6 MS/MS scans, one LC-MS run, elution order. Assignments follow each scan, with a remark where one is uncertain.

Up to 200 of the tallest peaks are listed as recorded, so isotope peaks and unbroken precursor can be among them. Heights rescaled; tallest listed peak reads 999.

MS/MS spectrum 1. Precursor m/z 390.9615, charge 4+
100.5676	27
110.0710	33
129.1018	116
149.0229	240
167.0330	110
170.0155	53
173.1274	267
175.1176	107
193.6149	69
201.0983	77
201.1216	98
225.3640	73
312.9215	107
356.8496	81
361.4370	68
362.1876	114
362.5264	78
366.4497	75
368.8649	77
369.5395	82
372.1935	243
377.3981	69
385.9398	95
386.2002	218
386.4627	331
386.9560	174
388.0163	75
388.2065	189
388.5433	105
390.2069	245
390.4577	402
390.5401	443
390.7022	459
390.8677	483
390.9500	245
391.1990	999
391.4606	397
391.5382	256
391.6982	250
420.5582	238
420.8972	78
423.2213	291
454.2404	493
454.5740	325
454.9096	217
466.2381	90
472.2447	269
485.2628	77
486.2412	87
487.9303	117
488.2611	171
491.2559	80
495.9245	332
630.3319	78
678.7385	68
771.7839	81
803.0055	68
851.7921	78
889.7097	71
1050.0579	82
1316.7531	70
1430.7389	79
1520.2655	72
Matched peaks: 388.2065 [y9+++], 630.3319 [y10++ +P], 420.5582 [y10+++], 454.2404 [y11+++ +T], 201.1216 [b2 +SL], 472.2447 [b12+++], 129.1018 [y1-H2O], 173.1274 [a2], 386.4627 [prec-H2O++++], 466.2381 [internal IHNT], 110.0710 [Imm-H], 388.5433 [y9+++ isotope], 454.5740 [y11+++ isotope], 454.9096 [y11+++ 2nd isotope]
Assignment: SLTPHQRIHNTEK (prob. 85%); something else (prob. 15%)
Mods: none

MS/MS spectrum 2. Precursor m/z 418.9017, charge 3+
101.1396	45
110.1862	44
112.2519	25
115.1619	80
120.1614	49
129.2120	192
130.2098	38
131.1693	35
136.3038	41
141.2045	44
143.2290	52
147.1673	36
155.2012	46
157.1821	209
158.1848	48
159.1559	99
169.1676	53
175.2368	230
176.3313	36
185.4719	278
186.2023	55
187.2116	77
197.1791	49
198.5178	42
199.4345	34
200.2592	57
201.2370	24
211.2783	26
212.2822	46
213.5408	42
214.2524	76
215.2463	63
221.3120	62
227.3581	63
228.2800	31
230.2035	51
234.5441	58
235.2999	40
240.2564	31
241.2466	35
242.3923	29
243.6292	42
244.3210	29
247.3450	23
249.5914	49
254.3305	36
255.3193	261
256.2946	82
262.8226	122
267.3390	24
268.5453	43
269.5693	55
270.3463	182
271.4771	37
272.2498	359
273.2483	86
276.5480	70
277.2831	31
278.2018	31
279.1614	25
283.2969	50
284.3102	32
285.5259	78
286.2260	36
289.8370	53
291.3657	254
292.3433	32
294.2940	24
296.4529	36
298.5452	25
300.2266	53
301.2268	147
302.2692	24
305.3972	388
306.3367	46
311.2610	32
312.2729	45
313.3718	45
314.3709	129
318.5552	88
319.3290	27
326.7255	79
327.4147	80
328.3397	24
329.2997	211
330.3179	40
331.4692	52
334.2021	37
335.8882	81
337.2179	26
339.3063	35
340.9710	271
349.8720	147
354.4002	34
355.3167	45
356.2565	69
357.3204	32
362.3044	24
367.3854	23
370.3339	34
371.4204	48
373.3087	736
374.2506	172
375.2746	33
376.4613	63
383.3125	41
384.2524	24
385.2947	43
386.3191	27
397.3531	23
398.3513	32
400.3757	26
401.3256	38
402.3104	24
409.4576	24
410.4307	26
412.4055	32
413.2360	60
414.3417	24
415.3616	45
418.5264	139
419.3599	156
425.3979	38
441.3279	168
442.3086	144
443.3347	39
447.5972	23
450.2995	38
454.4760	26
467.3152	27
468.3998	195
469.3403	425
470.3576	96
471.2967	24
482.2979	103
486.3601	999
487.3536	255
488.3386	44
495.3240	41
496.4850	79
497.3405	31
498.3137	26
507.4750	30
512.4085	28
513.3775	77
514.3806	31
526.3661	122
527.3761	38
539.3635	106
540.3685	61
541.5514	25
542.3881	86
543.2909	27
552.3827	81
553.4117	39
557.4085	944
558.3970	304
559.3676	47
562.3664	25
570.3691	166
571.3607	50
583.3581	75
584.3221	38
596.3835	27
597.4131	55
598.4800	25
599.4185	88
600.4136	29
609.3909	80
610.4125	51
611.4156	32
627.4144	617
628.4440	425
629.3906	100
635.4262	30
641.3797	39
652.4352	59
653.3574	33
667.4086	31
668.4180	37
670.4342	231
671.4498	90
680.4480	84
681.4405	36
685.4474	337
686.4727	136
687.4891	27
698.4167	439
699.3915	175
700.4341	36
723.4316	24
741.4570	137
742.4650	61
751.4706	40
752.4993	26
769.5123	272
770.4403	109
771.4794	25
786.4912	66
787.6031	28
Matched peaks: 334.2021 [y7-H2O++]
Assignment: GRSPATGAALTPR (prob. 60%); something else (prob. 40%)

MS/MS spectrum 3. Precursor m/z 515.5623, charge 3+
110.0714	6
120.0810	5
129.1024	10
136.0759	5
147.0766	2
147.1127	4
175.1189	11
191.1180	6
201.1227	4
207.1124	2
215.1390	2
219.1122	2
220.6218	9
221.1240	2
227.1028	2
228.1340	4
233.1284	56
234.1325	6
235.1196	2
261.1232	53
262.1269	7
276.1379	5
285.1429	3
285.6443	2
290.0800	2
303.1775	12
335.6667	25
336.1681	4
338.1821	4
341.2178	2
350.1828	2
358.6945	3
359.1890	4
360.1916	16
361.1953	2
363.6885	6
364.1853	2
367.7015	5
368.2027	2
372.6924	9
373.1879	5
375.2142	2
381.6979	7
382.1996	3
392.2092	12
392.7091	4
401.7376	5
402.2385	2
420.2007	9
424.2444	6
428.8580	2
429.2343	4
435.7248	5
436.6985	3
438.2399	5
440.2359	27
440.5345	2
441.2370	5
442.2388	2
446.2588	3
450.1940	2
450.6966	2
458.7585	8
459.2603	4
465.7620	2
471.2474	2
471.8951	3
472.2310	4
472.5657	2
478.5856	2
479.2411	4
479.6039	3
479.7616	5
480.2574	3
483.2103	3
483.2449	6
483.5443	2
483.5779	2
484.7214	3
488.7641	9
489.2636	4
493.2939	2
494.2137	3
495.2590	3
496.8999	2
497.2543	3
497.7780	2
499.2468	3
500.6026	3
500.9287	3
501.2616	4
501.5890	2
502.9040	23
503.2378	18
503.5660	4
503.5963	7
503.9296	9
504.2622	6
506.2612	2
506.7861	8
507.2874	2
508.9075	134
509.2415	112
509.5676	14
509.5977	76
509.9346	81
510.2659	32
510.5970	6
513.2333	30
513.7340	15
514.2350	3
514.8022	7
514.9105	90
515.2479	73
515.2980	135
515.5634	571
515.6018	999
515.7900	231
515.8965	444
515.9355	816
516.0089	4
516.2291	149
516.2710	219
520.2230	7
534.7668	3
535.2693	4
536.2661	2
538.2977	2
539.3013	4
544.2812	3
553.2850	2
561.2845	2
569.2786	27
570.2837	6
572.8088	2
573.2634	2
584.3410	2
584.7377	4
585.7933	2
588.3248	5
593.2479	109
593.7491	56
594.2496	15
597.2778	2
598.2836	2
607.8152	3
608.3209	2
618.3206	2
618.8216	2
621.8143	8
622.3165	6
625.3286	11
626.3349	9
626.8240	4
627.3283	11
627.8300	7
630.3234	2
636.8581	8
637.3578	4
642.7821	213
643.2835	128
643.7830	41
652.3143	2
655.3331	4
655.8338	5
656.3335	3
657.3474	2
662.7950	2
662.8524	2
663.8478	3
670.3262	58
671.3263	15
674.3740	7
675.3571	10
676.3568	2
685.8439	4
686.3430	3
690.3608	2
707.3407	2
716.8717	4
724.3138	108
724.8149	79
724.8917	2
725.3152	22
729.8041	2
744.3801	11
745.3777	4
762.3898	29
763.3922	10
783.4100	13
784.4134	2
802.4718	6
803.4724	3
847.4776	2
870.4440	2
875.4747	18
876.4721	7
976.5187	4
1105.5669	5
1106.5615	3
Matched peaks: 175.1189 [y1 +R], 420.2007 [y7++], 484.7214 [y8++ +E], 513.2333 [y9++ +G], 593.2479 [y10++ +C(cam)], 642.7821 [y11++ +V], 428.8580 [y11+++], 724.3138 [y12++ +Y], 483.2103 [y12+++], 261.1232 [b2 +PY], 360.1916 [b3 +V], 520.2230 [b4 +C(cam)], 584.7377 [y10-NH3++], 233.1284 [a2], 515.5634 [prec+++], 290.0800 [internal EC(cam)], 361.1953 [internal RGF], 120.0810 [Imm-F], 136.0759 [Imm-Y], 234.1325 [a2 isotope], 262.1269 [b2 isotope], 483.5443 [y12+++ isotope], 513.7340 [y9++ isotope], 514.2350 [y9++ 2nd isotope], 515.8965 [prec+++ isotope], 516.2291 [prec+++ 2nd isotope], 593.7491 [y10++ isotope], 594.2496 [y10++ 2nd isotope], 643.2835 [y11++ isotope], 643.7830 [y11++ 2nd isotope], 724.8149 [y12++ isotope], 725.3152 [y12++ 2nd isotope]
Assignment: PYVC(cam)GEC(cam)GRGFSR (prob. 99%)
Mods: carbamidomethylation on C4 and carbamidomethylation on C7
Probably mixed in: AFRVNSSLTEHQR, 3+, precursor 515.60. Ions: 219.1122 [b2], 303.1775 [y2], 375.2142 [b3], 440.2359 [y3], 569.2786 [y4], 588.3248 [b5], 670.3262 [y5], 675.3571 [b6], 762.3898 [b7], 783.4100 [y6], 870.4440 [y7], 875.4747 [b8], 976.5187 [b9], 1105.5669 [b10]

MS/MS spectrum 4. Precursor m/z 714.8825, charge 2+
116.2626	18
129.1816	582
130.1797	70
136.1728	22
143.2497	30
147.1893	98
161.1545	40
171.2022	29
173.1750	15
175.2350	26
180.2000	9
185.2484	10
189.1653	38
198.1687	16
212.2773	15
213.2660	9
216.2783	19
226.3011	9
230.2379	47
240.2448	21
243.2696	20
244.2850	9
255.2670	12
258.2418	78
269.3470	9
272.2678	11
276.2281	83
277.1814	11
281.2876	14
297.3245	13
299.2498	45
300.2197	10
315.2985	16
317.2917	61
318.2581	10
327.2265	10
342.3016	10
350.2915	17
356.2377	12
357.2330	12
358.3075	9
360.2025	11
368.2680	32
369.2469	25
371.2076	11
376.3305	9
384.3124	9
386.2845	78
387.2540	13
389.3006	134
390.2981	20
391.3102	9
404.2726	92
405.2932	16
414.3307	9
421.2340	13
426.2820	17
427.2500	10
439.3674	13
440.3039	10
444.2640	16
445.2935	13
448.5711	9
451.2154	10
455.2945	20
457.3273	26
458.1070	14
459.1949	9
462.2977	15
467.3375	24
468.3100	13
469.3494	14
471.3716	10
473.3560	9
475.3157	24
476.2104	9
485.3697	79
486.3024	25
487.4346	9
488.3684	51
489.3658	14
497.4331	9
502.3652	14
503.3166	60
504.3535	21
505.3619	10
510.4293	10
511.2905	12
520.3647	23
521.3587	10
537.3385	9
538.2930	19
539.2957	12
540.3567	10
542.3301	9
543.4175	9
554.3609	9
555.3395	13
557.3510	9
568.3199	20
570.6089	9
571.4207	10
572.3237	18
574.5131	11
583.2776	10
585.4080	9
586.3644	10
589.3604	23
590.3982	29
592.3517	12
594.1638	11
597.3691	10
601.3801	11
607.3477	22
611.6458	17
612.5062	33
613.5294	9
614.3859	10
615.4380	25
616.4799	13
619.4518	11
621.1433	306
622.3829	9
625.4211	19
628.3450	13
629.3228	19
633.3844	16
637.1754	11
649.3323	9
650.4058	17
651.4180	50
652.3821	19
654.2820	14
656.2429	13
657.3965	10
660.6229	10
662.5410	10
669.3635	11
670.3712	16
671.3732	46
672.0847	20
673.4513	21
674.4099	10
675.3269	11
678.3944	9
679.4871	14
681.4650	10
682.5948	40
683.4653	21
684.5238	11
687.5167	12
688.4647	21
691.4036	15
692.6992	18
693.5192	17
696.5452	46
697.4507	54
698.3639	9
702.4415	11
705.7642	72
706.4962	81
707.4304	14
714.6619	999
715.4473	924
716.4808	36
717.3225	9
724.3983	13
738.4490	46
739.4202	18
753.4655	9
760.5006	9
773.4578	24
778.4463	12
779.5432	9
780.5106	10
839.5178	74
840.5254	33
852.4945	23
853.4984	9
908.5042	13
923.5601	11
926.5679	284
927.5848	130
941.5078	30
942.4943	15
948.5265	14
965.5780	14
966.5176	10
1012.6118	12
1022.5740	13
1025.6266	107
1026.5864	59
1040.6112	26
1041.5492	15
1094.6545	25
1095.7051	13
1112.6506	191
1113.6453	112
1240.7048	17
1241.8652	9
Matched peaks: 671.3732 [y12++]
Assignment: STKSVSTSYVLEK (prob. 60%); something else (prob. 40%)

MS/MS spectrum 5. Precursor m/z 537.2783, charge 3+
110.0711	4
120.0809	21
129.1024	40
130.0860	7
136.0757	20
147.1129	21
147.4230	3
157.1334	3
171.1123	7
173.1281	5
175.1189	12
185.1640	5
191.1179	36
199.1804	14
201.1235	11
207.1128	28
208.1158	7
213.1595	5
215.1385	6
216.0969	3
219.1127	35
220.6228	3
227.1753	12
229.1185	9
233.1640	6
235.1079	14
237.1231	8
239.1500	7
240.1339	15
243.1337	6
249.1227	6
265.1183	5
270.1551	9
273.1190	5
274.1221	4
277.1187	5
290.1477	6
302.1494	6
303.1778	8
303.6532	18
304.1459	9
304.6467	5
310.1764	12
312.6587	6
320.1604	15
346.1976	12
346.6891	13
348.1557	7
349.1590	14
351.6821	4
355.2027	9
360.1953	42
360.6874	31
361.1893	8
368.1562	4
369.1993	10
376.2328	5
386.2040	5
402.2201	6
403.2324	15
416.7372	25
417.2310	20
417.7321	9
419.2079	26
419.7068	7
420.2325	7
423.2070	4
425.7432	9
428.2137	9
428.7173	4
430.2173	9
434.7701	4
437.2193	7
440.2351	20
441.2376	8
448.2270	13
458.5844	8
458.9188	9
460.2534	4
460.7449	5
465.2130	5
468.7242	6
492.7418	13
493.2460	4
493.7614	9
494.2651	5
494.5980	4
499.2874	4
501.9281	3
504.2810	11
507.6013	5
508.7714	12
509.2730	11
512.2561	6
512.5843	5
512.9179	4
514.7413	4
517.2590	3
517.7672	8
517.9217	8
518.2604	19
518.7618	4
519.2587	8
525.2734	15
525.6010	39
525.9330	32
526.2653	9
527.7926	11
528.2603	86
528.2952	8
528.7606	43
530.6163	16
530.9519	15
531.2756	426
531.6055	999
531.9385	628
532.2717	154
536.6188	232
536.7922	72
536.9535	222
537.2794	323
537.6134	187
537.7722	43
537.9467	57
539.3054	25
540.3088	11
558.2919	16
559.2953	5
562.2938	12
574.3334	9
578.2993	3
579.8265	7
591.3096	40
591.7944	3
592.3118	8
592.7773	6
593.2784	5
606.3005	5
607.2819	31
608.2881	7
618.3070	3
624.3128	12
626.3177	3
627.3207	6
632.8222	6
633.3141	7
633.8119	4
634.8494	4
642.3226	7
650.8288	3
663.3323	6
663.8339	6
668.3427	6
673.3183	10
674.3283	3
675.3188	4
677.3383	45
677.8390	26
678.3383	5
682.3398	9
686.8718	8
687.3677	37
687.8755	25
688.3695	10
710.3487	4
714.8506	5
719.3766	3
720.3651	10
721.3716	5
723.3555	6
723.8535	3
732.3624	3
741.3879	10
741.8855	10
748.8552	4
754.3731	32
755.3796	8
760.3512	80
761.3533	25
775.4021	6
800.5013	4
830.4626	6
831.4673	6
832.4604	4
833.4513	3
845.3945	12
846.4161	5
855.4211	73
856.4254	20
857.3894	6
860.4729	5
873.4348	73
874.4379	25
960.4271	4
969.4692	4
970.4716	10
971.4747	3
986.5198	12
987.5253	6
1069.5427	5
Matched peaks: 147.1129 [y1 +K], 310.1764 [y2 +Y], 558.2919 [y4 +FT], 673.3183 [y5 +D], 760.3512 [y6 +S], 873.4348 [y7 +L], 437.2193 [y7++], 986.5198 [y8 +L], 493.7614 [y8++], 562.2938 [y9++ +H], 677.3383 [y11++ +TE], 741.3879 [y12++ +K], 624.3128 [b5], 312.6587 [b5++], 369.1993 [b6++ +L], 425.7432 [b7++ +L], 650.8288 [b11++], 732.3624 [b12++ +Y], 129.1024 [y1-H2O], 130.0860 [y1-NH3], 855.4211 [y7-H2O], 428.2137 [y7-H2O++], 618.3070 [y10-NH3++], 239.1500 [b2-H2O], 240.1339 [b2-NH3], 120.0809 [b2-H2O++], 606.3005 [b5-H2O], 607.2819 [b5-NH3], 303.6532 [b5-H2O++], 304.1459 [b5-NH3++], 720.3651 [b6-NH3], 360.1953 [b6-H2O++], 360.6874 [b6-NH3++], 832.4604 [b7-H2O], 833.4513 [b7-NH3], 416.7372 [b7-H2O++], 417.2310 [b7-NH3++], 460.2534 [b8-H2O++], 460.7449 [b8-NH3++], 517.7672 [b9-H2O++], 518.2604 [b9-NH3++], 591.7944 [b10-NH3++], 642.3226 [b11-NH3++], 723.3555 [b12-H2O++], 531.2756 [prec-H2O+++], 531.6055 [prec-NH3+++], 537.2794 [prec+++], 173.1281 [internal LS-CO], 199.1804 [internal LL-CO], 201.1235 [internal LS], 227.1753 [internal LL], 237.1231 [internal TY-CO], 249.1227 [internal FT], 265.1183 [internal TY], 368.1562 [internal TEH], 110.0711 [Imm-H], 136.0757 [Imm-Y], 304.6467 [b5-NH3++ isotope], 361.1893 [b6-NH3++ isotope], 417.7321 [b7-NH3++ isotope], 428.7173 [y7-H2O++ isotope], 494.2651 [y8++ isotope], 518.7618 [b9-NH3++ isotope], 531.9385 [prec-NH3+++ isotope], 532.2717 [prec-NH3+++ 2nd isotope], 537.6134 [prec+++ isotope], 537.9467 [prec+++ 2nd isotope], 559.2953 [y4 isotope], 608.2881 [b5-NH3 isotope], 677.8390 [y11++ isotope], 678.3383 [y11++ 2nd isotope], 721.3716 [b6-NH3 isotope], 723.8535 [b12-H2O++ isotope], 741.8855 [y12++ isotope], 761.3533 [y6 isotope], 856.4254 [y7-H2O isotope], 874.4379 [y7 isotope], 987.5253 [y8 isotope]
Assignment: QKTEHLLSDFTYK (prob. 99%)
Mods: none

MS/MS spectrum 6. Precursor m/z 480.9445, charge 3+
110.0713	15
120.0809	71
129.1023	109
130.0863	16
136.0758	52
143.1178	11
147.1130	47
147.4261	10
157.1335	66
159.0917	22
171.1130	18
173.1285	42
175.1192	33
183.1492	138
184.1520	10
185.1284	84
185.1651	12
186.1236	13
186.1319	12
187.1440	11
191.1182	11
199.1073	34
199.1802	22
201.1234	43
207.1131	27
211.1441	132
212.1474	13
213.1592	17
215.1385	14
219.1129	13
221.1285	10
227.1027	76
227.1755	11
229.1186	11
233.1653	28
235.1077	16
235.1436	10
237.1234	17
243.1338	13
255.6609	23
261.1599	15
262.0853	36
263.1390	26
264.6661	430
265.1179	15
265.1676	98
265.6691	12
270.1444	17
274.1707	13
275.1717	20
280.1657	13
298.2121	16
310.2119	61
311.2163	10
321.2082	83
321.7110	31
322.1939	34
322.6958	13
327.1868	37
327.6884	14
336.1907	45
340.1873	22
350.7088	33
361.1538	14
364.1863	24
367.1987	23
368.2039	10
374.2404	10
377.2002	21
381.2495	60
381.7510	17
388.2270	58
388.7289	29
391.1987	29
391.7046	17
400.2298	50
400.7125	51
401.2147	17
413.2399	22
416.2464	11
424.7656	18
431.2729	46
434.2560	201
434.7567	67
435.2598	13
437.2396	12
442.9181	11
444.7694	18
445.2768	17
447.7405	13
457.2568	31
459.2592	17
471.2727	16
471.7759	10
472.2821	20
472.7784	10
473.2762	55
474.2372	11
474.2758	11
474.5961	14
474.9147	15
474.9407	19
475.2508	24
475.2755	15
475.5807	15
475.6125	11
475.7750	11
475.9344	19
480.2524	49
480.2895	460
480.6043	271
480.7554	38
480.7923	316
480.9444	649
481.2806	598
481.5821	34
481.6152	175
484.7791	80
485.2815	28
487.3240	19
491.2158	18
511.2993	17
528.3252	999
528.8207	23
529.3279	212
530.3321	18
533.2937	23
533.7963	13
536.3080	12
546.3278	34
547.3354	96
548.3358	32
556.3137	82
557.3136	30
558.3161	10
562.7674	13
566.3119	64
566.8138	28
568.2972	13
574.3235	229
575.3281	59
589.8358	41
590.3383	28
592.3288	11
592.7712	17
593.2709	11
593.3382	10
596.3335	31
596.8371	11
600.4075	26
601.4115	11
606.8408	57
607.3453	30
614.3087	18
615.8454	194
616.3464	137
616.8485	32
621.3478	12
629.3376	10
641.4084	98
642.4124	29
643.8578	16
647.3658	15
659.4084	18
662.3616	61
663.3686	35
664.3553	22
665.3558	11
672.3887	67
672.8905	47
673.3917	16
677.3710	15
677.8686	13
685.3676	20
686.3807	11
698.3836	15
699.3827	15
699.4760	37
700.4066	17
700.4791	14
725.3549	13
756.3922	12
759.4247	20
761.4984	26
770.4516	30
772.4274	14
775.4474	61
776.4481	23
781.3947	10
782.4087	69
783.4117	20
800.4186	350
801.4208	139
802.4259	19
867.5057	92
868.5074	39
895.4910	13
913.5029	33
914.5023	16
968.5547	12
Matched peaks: 147.1130 [y1 +K], 431.2729 [y4 +GRA], 528.3252 [y5 +P], 264.6661 [y5++], 641.4084 [y6 +L], 321.2082 [y6++], 770.4516 [y7 +E], 867.5057 [y8 +P], 434.2560 [y8++], 968.5547 [y9 +T], 484.7791 [y9++], 566.3119 [y10++ +Y], 615.8454 [y11++ +V], 672.3887 [y12++ +L], 211.1441 [b2 +PL], 310.2119 [b3 +V], 473.2762 [b4 +Y], 574.3235 [b5 +T], 800.4186 [b7 +PE], 913.5029 [b8 +L], 129.1023 [y1-H2O], 130.0863 [y1-NH3], 201.1234 [y2-NH3], 511.2993 [y5-NH3], 606.8408 [y11-H2O++], 556.3137 [b5-H2O], 782.4087 [b7-H2O], 895.4910 [b8-H2O], 183.1492 [a2], 546.3278 [a5], 772.4274 [a7], 474.9407 [prec-H2O+++], 480.9444 [prec+++], 171.1130 [internal TP-CO], 185.1651 [internal LV-CO], 199.1073 [internal TP], 213.1592 [internal LV], 215.1385 [internal EL-CO], 227.1027 [internal PE], 235.1436 [internal VY-CO], 237.1234 [internal YT-CO], 243.1338 [internal EL], 263.1390 [internal VY], 265.1179 [internal YT], 340.1873 [internal PEL], 364.1863 [internal VYT], 437.2396 [internal PELP], 491.2158 [internal YTPE], 136.0758 [Imm-Y], 184.1520 [a2 isotope], 212.1474 [b2 isotope], 265.1676 [y5++ isotope], 265.6691 [y5++ 2nd isotope], 311.2163 [b3 isotope], 321.7110 [y6++ isotope], 434.7567 [y8++ isotope], 435.2598 [y8++ 2nd isotope], 474.2758 [b4 isotope], 475.2755 [prec-H2O+++ isotope], 475.6125 [prec-H2O+++ 2nd isotope], 481.2806 [prec+++ isotope], 481.6152 [prec+++ 2nd isotope], 485.2815 [y9++ isotope], 529.3279 [y5 isotope], 530.3321 [y5 2nd isotope], 557.3136 [b5-H2O isotope], 558.3161 [b5-H2O 2nd isotope], 566.8138 [y10++ isotope], 575.3281 [b5 isotope], 607.3453 [y11-H2O++ isotope], 616.3464 [y11++ isotope], 616.8485 [y11++ 2nd isotope], 642.4124 [y6 isotope], 672.8905 [y12++ isotope], 673.3917 [y12++ 2nd isotope], 783.4117 [b7-H2O isotope], 801.4208 [b7 isotope], 802.4259 [b7 2nd isotope], 868.5074 [y8 isotope], 914.5023 [b8 isotope]
Assignment: PLVYTPELPGRAK (prob. 99%)
Mods: none

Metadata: Sample conditions: run type: standard. The experiment used HCD for fragmentation. The sample consists of synthetic peptides.